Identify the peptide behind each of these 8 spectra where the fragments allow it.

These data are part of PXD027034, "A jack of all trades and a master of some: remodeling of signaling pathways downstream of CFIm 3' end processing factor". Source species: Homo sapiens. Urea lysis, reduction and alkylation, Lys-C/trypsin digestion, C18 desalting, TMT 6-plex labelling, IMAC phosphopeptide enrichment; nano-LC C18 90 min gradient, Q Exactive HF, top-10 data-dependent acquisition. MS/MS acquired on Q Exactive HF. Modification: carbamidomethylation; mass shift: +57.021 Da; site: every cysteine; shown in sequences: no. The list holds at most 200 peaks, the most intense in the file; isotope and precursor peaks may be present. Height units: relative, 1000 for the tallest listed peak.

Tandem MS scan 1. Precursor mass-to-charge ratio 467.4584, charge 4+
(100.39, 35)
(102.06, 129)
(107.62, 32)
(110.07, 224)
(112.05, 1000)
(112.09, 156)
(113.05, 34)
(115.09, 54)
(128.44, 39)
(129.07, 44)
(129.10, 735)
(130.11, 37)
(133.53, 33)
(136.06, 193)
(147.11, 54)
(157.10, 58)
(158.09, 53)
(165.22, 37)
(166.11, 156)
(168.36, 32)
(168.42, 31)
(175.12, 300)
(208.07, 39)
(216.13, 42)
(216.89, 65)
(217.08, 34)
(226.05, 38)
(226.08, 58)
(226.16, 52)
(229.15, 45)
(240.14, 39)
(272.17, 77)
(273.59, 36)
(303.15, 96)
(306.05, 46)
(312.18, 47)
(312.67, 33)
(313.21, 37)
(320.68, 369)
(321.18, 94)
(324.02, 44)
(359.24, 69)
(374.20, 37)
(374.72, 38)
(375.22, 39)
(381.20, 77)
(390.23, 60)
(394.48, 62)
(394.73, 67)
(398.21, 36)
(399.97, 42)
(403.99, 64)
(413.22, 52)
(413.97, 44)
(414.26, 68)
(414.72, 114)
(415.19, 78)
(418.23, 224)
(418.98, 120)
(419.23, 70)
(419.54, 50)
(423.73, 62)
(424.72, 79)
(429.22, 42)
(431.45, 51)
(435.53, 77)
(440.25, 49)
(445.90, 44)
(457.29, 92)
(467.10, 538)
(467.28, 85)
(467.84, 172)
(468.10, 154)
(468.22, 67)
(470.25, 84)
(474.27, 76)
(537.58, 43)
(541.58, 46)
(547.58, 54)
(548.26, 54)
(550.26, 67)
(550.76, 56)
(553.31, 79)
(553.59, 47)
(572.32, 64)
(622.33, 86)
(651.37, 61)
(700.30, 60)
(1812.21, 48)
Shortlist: no reliable match

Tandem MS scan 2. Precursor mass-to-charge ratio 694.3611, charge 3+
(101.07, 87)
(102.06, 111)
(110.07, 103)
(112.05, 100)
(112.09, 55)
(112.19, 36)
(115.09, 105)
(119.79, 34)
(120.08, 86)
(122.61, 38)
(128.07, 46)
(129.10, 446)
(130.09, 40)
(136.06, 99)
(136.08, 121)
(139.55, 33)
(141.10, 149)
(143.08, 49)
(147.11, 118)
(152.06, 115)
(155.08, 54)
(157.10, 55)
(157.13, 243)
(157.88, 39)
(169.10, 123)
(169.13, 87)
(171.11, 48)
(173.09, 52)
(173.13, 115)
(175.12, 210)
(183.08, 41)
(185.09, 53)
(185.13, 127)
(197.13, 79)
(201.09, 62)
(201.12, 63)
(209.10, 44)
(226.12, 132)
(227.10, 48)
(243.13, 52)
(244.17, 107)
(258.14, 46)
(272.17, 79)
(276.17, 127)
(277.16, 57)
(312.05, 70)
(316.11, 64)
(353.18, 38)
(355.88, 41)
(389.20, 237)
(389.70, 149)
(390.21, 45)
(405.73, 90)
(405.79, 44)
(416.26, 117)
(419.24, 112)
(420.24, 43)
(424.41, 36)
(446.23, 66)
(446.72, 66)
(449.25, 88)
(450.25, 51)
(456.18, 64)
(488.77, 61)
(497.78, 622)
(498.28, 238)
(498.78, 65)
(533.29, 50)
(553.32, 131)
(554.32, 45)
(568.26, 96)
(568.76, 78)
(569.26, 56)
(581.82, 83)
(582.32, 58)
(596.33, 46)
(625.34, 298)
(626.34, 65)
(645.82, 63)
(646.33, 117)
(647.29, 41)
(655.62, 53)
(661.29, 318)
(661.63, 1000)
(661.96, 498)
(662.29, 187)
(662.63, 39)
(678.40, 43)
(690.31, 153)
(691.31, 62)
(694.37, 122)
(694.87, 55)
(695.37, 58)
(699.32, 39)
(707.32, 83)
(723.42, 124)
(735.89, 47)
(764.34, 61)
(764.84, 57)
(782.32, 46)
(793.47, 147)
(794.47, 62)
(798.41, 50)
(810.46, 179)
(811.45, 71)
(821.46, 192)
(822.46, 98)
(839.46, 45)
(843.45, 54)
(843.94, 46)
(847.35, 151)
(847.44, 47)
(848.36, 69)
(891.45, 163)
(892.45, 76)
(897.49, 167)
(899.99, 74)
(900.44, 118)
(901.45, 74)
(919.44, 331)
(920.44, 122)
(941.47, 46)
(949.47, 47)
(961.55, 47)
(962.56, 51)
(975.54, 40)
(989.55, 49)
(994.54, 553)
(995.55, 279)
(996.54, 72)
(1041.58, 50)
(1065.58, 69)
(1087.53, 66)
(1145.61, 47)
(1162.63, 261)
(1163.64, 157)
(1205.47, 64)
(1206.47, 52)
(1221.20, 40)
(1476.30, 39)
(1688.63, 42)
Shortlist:
  ALSGRAS[Phospho]PVPAPSSGLHAAVR (90%)
  ALS[Phospho]GRASPVPAPSSGLHAAVR (10%)
Too few site-determining ions to place the modification firmly.
Calculated mass: 2080.0579 Da
Bonds covered: 10 of 20
Identified fragments for the first candidate: 110.07 -> imm H | 112.09 -> imm R-NH3 | 157.13 -> a2 | 175.12 -> y1 | 185.13 -> b2 | 244.17 -> a3 | 258.14 -> internal LSG | 277.16 -> y5++ | 353.18 -> internal PAPS | 405.73 -> y8++ | 416.26 -> y4 | 449.25 -> y9++ | 488.77 -> y10-H2O++ | 497.78 -> y10++ | 498.28 -> y10++ isotope | 498.78 -> y10++ 2nd isotope | 533.29 -> y11++ | 553.32 -> y5 | 554.32 -> y5 isotope | 581.82 -> y12++ | 582.32 -> y12++ isotope | 625.34 -> b7-H3PO4 | 626.34 -> b7-H3PO4 isotope | 723.42 -> y7 | 810.46 -> y8 | 811.45 -> y8 isotope | 821.46 -> b9-H3PO4 | 822.46 -> b9-H3PO4 isotope | 891.45 -> a9 | 892.45 -> a9 isotope | 897.49 -> y9 | 899.99 -> y19-H3PO4++ | 919.44 -> b9 | 920.44 -> b9 isotope | 989.55 -> b11-H3PO4 | 994.54 -> y10 | 995.55 -> y10 isotope | 996.54 -> y10 2nd isotope | 1065.58 -> y11 | 1087.53 -> b11 | 1145.61 -> y12-NH3 | 1162.63 -> y12 | 1163.64 -> y12 isotope

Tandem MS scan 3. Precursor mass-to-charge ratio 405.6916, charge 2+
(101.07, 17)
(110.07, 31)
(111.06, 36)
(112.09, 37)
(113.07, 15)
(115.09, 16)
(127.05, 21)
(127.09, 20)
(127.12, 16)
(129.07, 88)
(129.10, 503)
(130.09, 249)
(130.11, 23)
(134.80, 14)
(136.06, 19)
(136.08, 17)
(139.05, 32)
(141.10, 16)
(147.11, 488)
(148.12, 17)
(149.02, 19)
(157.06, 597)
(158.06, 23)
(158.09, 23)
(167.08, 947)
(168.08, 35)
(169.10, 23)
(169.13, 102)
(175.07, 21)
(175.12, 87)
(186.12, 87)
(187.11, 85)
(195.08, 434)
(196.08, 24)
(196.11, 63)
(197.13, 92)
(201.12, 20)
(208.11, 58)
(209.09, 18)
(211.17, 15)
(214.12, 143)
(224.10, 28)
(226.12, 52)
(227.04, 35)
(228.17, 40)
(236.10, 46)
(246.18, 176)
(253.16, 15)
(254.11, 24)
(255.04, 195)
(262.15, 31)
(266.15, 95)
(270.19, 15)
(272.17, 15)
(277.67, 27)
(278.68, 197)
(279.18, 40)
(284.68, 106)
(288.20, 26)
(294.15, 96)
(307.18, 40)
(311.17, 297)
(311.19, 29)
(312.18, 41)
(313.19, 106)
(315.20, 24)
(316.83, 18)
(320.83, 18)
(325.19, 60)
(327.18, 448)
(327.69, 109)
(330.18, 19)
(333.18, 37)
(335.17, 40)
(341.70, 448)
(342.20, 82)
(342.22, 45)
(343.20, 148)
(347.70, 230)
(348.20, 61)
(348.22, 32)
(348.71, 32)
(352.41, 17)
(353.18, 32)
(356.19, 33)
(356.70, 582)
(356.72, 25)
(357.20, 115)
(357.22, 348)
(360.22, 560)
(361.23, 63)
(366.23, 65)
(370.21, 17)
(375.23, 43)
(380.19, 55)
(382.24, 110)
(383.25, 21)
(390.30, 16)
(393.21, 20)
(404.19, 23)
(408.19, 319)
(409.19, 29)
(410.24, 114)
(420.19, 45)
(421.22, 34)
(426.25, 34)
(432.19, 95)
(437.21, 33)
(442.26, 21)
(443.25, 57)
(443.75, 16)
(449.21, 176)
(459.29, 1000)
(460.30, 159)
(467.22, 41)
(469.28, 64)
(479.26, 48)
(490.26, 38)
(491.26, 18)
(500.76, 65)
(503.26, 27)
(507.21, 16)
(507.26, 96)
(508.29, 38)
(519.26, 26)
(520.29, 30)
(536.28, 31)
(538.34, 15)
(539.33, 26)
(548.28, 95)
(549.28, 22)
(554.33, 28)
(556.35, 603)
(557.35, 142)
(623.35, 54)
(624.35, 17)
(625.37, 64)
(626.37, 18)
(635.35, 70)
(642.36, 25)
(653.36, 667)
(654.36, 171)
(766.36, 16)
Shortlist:
  SS[Phospho]PQLAK (85%)
  S[Phospho]SPQLAK (10%)
Too few site-determining ions to place the modification firmly.
Calculated mass: 809.3684 Da
Bonds covered: 3 of 6
Identified fragments for the first candidate: 101.07 -> imm Q | 129.10 -> y1-H2O | 130.09 -> y1-NH3 | 130.11 -> y1-H2O isotope | 147.11 -> y1 | 148.12 -> y1 isotope | 157.06 -> b2-H3PO4 | 158.06 -> b2-H3PO4 isotope | 201.12 -> y2-NH3 | 227.04 -> a2 | 254.11 -> b3-H3PO4 | 255.04 -> b2 | 278.68 -> y5++ | 279.18 -> y5++ isotope | 313.19 -> y6-H3PO4++ | 356.70 -> parent-H3PO4++ | 357.20 -> parent-H3PO4++ isotope | 410.24 -> internal PQLA | 442.26 -> y4-NH3 | 459.29 -> y4 | 460.30 -> y4 isotope | 556.35 -> y5 | 557.35 -> y5 isotope | 625.37 -> y6-H3PO4 | 626.37 -> y6-H3PO4 isotope

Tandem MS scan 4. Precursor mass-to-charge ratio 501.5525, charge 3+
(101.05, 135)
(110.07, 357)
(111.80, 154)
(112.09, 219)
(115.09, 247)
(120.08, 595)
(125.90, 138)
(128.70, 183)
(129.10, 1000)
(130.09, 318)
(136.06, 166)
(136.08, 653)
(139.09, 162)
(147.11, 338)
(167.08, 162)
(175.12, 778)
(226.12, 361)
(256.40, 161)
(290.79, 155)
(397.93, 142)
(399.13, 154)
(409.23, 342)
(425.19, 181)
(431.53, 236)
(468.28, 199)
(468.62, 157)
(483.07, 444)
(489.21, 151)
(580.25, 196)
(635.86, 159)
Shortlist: unidentified

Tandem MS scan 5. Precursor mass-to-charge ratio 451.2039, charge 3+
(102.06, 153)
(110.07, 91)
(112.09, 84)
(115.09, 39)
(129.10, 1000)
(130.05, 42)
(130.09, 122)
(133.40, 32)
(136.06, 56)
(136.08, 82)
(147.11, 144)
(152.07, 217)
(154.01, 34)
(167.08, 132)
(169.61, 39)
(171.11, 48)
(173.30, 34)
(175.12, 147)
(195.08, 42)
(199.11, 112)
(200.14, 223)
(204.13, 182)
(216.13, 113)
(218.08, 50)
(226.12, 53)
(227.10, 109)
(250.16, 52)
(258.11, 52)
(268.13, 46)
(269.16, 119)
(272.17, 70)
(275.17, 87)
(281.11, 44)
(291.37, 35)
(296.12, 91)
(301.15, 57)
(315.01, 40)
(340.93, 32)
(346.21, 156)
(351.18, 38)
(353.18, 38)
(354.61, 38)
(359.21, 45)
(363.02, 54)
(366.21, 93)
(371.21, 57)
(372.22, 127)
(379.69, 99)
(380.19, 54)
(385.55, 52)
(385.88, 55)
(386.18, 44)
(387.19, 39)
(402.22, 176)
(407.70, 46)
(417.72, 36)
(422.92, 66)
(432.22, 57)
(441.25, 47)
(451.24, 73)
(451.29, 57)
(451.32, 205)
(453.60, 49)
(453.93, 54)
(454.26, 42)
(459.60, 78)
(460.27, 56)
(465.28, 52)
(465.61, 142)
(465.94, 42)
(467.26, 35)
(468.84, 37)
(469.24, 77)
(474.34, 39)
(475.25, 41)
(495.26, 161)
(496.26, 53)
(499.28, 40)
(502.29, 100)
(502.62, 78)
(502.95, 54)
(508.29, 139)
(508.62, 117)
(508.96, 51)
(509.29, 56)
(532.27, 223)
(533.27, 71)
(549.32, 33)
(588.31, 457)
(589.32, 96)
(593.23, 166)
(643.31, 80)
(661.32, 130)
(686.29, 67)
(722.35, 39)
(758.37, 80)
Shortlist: no reliable match

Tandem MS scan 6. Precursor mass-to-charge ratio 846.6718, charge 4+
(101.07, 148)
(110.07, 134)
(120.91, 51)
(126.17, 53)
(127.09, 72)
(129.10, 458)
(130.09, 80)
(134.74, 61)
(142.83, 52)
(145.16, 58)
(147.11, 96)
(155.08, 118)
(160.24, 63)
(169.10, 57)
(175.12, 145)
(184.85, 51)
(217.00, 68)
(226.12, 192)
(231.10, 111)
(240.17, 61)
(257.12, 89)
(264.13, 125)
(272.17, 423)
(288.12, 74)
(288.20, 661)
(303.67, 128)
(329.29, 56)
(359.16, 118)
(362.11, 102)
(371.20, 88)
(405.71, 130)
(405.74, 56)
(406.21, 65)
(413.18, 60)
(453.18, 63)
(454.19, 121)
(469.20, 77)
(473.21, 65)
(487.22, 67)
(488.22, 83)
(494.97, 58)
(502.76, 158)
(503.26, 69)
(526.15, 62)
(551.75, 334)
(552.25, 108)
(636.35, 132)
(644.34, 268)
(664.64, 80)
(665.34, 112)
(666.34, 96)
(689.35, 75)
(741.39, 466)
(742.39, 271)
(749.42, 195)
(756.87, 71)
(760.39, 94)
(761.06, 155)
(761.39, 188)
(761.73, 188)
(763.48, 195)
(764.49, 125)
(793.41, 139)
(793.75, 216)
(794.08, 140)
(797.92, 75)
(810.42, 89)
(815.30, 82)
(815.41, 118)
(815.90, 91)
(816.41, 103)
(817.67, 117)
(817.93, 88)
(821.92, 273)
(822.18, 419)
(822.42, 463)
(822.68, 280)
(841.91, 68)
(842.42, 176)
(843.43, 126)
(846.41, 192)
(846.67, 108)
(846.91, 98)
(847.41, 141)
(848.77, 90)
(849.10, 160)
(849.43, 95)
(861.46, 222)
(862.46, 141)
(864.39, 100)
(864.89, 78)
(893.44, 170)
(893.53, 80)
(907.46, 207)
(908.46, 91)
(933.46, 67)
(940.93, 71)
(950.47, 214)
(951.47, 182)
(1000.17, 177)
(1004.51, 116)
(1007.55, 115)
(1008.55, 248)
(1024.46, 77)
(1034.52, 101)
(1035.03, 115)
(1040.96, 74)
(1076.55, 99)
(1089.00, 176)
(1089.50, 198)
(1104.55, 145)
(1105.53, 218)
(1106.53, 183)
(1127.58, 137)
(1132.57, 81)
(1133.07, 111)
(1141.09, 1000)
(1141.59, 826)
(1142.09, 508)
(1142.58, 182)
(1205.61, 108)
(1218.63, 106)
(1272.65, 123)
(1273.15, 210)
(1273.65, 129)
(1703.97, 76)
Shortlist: no confident match

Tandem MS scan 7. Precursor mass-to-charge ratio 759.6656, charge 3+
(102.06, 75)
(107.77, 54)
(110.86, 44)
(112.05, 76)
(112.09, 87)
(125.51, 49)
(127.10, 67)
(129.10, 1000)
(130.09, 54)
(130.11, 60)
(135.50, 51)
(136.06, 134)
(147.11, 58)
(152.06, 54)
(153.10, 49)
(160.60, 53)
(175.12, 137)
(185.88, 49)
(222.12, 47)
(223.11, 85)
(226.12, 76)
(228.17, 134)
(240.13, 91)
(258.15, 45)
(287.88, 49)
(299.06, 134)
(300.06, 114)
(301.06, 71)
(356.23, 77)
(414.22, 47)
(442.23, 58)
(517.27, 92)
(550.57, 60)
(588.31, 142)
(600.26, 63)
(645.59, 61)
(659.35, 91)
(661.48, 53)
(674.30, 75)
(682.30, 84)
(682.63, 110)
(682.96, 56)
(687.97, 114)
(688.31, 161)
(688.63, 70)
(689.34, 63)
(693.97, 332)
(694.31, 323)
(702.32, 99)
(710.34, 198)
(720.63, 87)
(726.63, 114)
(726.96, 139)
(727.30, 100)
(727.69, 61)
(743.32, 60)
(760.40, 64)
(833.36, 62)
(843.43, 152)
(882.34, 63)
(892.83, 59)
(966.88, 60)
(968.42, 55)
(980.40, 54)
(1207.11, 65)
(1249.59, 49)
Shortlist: no confident match

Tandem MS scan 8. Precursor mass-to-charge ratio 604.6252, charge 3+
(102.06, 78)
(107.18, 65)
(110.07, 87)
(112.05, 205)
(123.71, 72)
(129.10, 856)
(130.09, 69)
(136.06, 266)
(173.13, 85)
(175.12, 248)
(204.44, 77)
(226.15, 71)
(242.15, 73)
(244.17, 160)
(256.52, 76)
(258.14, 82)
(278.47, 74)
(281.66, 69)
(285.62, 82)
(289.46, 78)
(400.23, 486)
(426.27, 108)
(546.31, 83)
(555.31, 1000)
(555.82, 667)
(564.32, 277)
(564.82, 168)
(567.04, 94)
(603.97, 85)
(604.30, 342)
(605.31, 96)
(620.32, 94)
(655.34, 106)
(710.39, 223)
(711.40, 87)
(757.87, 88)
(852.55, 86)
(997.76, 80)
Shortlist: unknown